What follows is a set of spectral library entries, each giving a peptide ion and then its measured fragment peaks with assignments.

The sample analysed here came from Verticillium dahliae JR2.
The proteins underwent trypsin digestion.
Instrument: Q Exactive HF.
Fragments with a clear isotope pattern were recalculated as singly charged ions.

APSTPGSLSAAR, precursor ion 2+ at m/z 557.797
1. peak 84.045 / 2
2. peak 84.081 / 4
3. peak 86.097 / 4 (imm(L/I))
4. peak 89.666 / 1
5. peak 110.071 / 6
6. peak 116.071 / 1
7. peak 129.102 / 5
8. peak 136.075 / 4
9. peak 139.086 / 1
10. peak 141.102 / 22 (a(2))
11. peak 143.082 / 3 (internal-AA)
12. peak 147.113 / 1
13. peak 157.097 / 1 (internal-PS-CO)
14. peak 167.082 / 4 (internal-PS-H2O)
15. peak 169.097 / 20 (b(2))
16. peak 171.113 / 1
17. peak 175.119 / 6 (y(1))
18. peak 185.092 / 8 (internal-PS)
19. peak 189.087 / 1 (internal-ST)
20. peak 202.117 / 1
21. peak 220.108 / 1
22. peak 222.853 / 2
23. peak 224.103 / 1 (internal-PGS-H2O)
24. peak 238.118 / 7 (b(3)-H2O)
25. peak 242.113 / 2 (internal-PGS)
26. peak 256.130 / 8 (b(3))
27. peak 268.130 / 12 (internal-PST-H2O)
28. peak 286.139 / 4 (internal-PST)
29. peak 294.141 / 2
30. peak 311.171 / 3
31. peak 312.154 / 2
32. peak 317.194 / 1 (y(3))
33. peak 321.156 / 11
34. peak 329.180 / 4 (a(4))
35. peak 339.167 / 12 (b(4)-H2O)
36. peak 357.176 / 6 (b(4))
37. peak 404.224 / 3 (y(4))
38. peak 421.227 / 5 (y(9)-H2O^2)
39. peak 430.239 / 2 (y(9)^2)
40. peak 517.307 / 1 (y(5))
41. peak 522.276 / 3 (y(11)^2)
42. peak 530.779 / 1
43. peak 586.328 / 2 (y(6)-H2O)
44. peak 604.344 / 3 (y(6))
45. peak 661.364 / 11 (y(7))
46. peak 685.405 / 1
47. peak 741.389 / 2 (y(8)-NH3)
48. peak 758.415 / 100 (y(8))
49. peak 859.462 / 7 (y(9))
50. peak 902.468 / 1
51. peak 910.473 / 1
52. peak 946.491 / 23 (y(10))
Certainty: almost certain

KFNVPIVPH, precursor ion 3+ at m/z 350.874
1. peak 74.061 / 1
2. peak 74.288 / 1
3. peak 84.081 / 33 (imm(K-NH3))
4. peak 86.097 / 30 (imm(L/I))
5. peak 101.060 / 7
6. peak 101.071 / 8
7. peak 101.108 / 3 (a(1))
8. peak 110.072 / 25 (imm(H))
9. peak 120.081 / 12 (imm(F))
10. peak 120.857 / 1
11. peak 129.102 / 17
12. peak 130.086 / 4
13. peak 132.081 / 1
14. peak 136.075 / 2
15. peak 143.117 / 2
16. peak 144.081 / 10
17. peak 147.112 / 5
18. peak 155.154 / 1
19. peak 156.062 / 2
20. peak 156.077 / 68 (y(1))
21. peak 157.133 / 1
22. peak 159.077 / 2
23. peak 159.091 / 5
24. peak 169.133 / 2 (internal-VP-CO)
25. peak 175.118 / 6
26. peak 177.102 / 6
27. peak 183.149 / 19 (internal-PI-CO)
28. peak 185.165 / 1 (internal-IV-CO)
29. peak 189.103 / 2
30. peak 197.129 / 4 (internal-VP)
31. peak 198.124 / 9
32. peak 203.024 / 1
33. peak 205.290 / 1
34. peak 207.125 / 2
35. peak 211.145 / 9 (internal-PI)
36. peak 213.158 / 1 (internal-IV)
37. peak 214.120 / 2 (internal-NV)
38. peak 222.614 / 4
39. peak 222.635 / 4
40. peak 223.156 / 2
41. peak 226.119 / 1
42. peak 226.153 / 1
43. peak 231.149 / 4
44. peak 235.119 / 45 (y(2)-H2O)
45. peak 244.164 / 6
46. peak 248.175 / 2 (a(2))
47. peak 251.150 / 5
48. peak 253.129 / 100 (y(2))
49. peak 258.159 / 6 (b(2)-H2O)
50. peak 262.120 / 8 (internal-FN)
51. peak 275.187 / 6
52. peak 276.170 / 4 (b(2))
53. peak 297.021 / 2
54. peak 310.212 / 2 (internal-VPI)
55. peak 316.168 / 1
56. peak 321.023 / 2
57. peak 345.193 / 11
58. peak 361.186 / 4 (internal-FNV)
59. peak 372.202 / 8 (b(3)-H2O)
60. peak 373.187 / 23 (b(3)-NH3)
61. peak 374.256 / 2
62. peak 389.251 / 2
63. peak 390.212 / 24 (b(3))
64. peak 444.257 / 5
65. peak 461.288 / 11 (a(4))
66. peak 465.280 / 2 (y(4))
67. peak 472.255 / 9 (b(4)-NH3)
68. peak 478.278 / 2
69. peak 489.282 / 22 (b(4))
70. peak 557.304 / 5
71. peak 562.334 / 23 (y(5))
72. peak 586.335 / 2 (b(5))
73. peak 632.593 / 1
74. peak 699.412 / 2 (b(6))
Certainty: almost certain

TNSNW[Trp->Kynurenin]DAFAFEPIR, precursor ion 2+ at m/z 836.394
1. peak 120.081 / 35 (imm(F))
2. peak 129.066 / 4
3. peak 129.102 / 22
4. peak 130.066 / 3
5. peak 130.086 / 9
6. peak 136.076 / 36
7. peak 143.118 / 6
8. peak 146.060 / 5
9. peak 147.113 / 11
10. peak 153.066 / 3
11. peak 157.060 / 3
12. peak 158.093 / 3 (y(1)-NH3)
13. peak 159.092 / 10 (imm(W))
14. peak 169.097 / 5
15. peak 169.132 / 3
16. peak 171.076 / 11
17. peak 171.113 / 4
18. peak 172.073 / 3
19. peak 173.128 / 5
20. peak 174.055 / 14
21. peak 175.119 / 40 (y(1))
22. peak 181.060 / 3
23. peak 183.149 / 4 (internal-PI-CO)
24. peak 185.055 / 3
25. peak 185.165 / 6
26. peak 186.087 / 4
27. peak 187.070 / 3 (internal-DA)
28. peak 187.109 / 3
29. peak 189.104 / 3
30. peak 193.096 / 4
31. peak 197.128 / 4
32. peak 198.087 / 4 (b(2)-H2O)
33. peak 199.071 / 9 (b(2)-NH3)
34. peak 200.139 / 4
35. peak 201.123 / 13
36. peak 202.082 / 21 (internal-NS)
37. peak 211.144 / 4 (internal-PI)
38. peak 215.139 / 3
39. peak 216.077 / 4
40. peak 216.098 / 57 (b(2))
41. peak 219.111 / 5
42. peak 226.119 / 6
43. peak 228.135 / 4
44. peak 233.166 / 4
45. peak 234.124 / 27
46. peak 240.133 / 5
47. peak 244.107 / 6
48. peak 244.131 / 5
49. peak 258.145 / 6
50. peak 262.115 / 8
51. peak 271.177 / 6 (y(2)-NH3)
52. peak 285.120 / 6 (b(3)-H2O)
53. peak 286.103 / 5 (b(3)-NH3)
54. peak 303.131 / 14 (b(3))
55. peak 305.122 / 4
56. peak 318.133 / 3
57. peak 319.138 / 3
58. peak 342.109 / 4
59. peak 354.142 / 3
60. peak 368.229 / 16 (y(3)-NH3)
61. peak 382.137 / 3
62. peak 385.256 / 100 (y(3))
63. peak 386.137 / 3
64. peak 391.177 / 12
65. peak 399.163 / 6 (b(4)-H2O)
66. peak 400.145 / 12 (b(4)-NH3)
67. peak 401.160 / 3
68. peak 406.194 / 10
69. peak 416.190 / 4
70. peak 417.174 / 11 (b(4))
71. peak 451.267 / 5
72. peak 472.276 / 10
73. peak 489.168 / 5
74. peak 497.259 / 4
75. peak 514.299 / 38 (y(4))
76. peak 519.275 / 4
77. peak 602.315 / 5
78. peak 607.246 / 3 (b(5))
79. peak 626.362 / 3
80. peak 661.369 / 62 (y(5))
81. peak 674.343 / 3
82. peak 684.367 / 3
83. peak 732.407 / 93 (y(6))
84. peak 776.284 / 3 (b(7)-NH3)
85. peak 818.386 / 5
86. peak 879.476 / 87 (y(7))
87. peak 887.477 / 3
88. peak 950.511 / 78 (y(8))
89. peak 1005.463 / 4
90. peak 1033.533 / 4
91. peak 1065.541 / 96 (y(9))
92. peak 1168.540 / 6
93. peak 1238.595 / 4 (y(10)-NH3)
94. peak 1239.576 / 5
95. peak 1255.616 / 37 (y(10))
96. peak 1352.606 / 5
97. peak 1369.641 / 16
98. peak 1456.692 / 23 (y(12))
99. peak 1457.675 / 14
100. peak 1581.709 / 3
Certainty: highly likely

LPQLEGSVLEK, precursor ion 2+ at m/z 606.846
1. peak 84.045 / 12 (imm(E-H2O))
2. peak 84.081 / 13 (imm(K-NH3))
3. peak 86.097 / 65 (imm(L/I))
4. peak 98.061 / 3
5. peak 101.071 / 29 (imm(Q))
6. peak 102.055 / 13 (imm(E))
7. peak 110.072 / 3
8. peak 115.087 / 11
9. peak 120.081 / 15
10. peak 129.066 / 3
11. peak 129.102 / 48 (y(1)-H2O)
12. peak 130.086 / 14 (y(1)-NH3)
13. peak 130.898 / 2
14. peak 131.118 / 16
15. peak 136.076 / 36
16. peak 143.118 / 17
17. peak 147.113 / 34 (y(1))
18. peak 157.134 / 4
19. peak 171.113 / 3
20. peak 173.092 / 3
21. peak 175.118 / 9
22. peak 183.149 / 34 (a(2))
23. peak 185.165 / 4
24. peak 187.071 / 3 (internal-EG)
25. peak 197.128 / 12
26. peak 198.124 / 15 (internal-PQ-CO)
27. peak 200.140 / 2
28. peak 201.122 / 3
29. peak 211.144 / 22 (b(2))
30. peak 214.154 / 13 (internal-QL-CO)
31. peak 222.775 / 8
32. peak 223.107 / 14
33. peak 225.122 / 12
34. peak 226.119 / 78 (internal-PQ)
35. peak 229.116 / 3
36. peak 230.149 / 4
37. peak 240.134 / 3
38. peak 242.150 / 35 (internal-QL)
39. peak 244.128 / 3 (internal-GSV)
40. peak 248.160 / 4
41. peak 258.144 / 19 (y(2)-H2O)
42. peak 272.124 / 6
43. peak 276.156 / 18 (y(2))
44. peak 300.154 / 3 (internal-LEG)
45. peak 305.340 / 3
46. peak 313.221 / 3
47. peak 339.202 / 26 (b(3))
48. peak 371.192 / 4 (internal-QLE)
49. peak 389.241 / 22 (y(3))
50. peak 452.284 / 3 (b(4))
51. peak 468.243 / 14 (internal-PQLE)
52. peak 488.311 / 4 (y(4))
53. peak 525.262 / 3
54. peak 575.332 / 3 (y(5))
55. peak 579.264 / 4
56. peak 581.326 / 3 (b(5))
57. peak 597.294 / 3
58. peak 632.362 / 28 (y(6))
59. peak 637.312 / 10
60. peak 686.343 / 3
61. peak 693.364 / 3
62. peak 694.355 / 3
63. peak 697.804 / 3
64. peak 733.322 / 3
65. peak 738.360 / 5
66. peak 743.386 / 5 (y(7)-H2O)
67. peak 761.406 / 39 (y(7))
68. peak 789.858 / 3
69. peak 824.445 / 4 (b(8))
70. peak 838.415 / 3
71. peak 842.432 / 4
72. peak 843.421 / 3
73. peak 874.489 / 76 (y(8))
74. peak 901.432 / 3
75. peak 984.514 / 3
76. peak 984.532 / 13 (y(9)-H2O)
77. peak 985.522 / 20 (y(9)-NH3)
78. peak 1002.548 / 24 (y(9))
79. peak 1009.529 / 3
80. peak 1082.568 / 24 (y(10)-NH3)
81. peak 1099.599 / 100 (y(10))
Certainty: almost certain